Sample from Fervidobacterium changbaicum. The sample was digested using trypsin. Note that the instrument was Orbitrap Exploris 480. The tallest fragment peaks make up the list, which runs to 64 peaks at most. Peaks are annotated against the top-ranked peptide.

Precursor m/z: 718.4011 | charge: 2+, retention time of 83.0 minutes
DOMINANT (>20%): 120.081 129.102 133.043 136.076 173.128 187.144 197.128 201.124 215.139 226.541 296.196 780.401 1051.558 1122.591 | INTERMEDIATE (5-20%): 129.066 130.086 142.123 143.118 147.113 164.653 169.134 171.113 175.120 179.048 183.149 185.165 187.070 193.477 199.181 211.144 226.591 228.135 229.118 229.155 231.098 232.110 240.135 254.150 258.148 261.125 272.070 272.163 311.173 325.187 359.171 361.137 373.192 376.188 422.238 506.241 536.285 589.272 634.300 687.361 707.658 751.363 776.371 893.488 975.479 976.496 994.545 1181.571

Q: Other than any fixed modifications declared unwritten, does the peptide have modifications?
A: No, none to report.

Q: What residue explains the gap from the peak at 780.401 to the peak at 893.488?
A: The gap amounts to 113.087; the matching residue is leucine or isoleucine (L/I) at residue mass 113.084.

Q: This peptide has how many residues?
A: Residue count: 13.

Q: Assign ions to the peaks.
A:
* 147.113 = y1+ +K
* 422.238 = y3+ +FQ
* 536.285 = y4+ +N
* 780.401 = y6+ +PF
* 893.488 = y7+ +L
* 994.545 = y8+ +T
* 1051.558 = y9+ +G
* 1122.591 = y10+ +A
* 215.139 = b2+ +LT
* 129.102 = y1-H2O+
* 130.086 = y1-NH3+
* 258.148 = y2-NH3+
* 197.128 = b2-H2O+
* 296.196 = b3-H2O+
* 187.144 = a2+
* 129.066 = AG internal
* 143.118 = VA-CO internal
* 171.113 = VA internal
* 173.128 = TV-CO internal
* 183.149 = LP-CO internal
* 201.124 = TV internal
* 211.144 = LP internal
* 228.135 = VAG internal
* 254.150 = TVA-H2O internal
* 272.163 = TVA internal
* 359.171 = PFN internal
* 506.241 = PFNF internal
* 634.300 = PFNFQ internal
* 120.081 = Imm-F

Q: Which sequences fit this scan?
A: LTVAGTLPFNFQK
Conf.: confident, 99%

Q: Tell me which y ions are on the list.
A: y1, y3, y4, y6, y7, y8, y9 and y10.

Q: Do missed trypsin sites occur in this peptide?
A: The peptide contains none.

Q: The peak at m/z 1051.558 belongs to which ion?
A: The peak at m/z 1051.558 comes from y9+, that is, the last 9 residues (GTLPFNFQK), charge 1+.

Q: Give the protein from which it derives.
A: Uncharacterized protein (CBS1_02850, A0ABX5QQQ3), residues 137 to 149.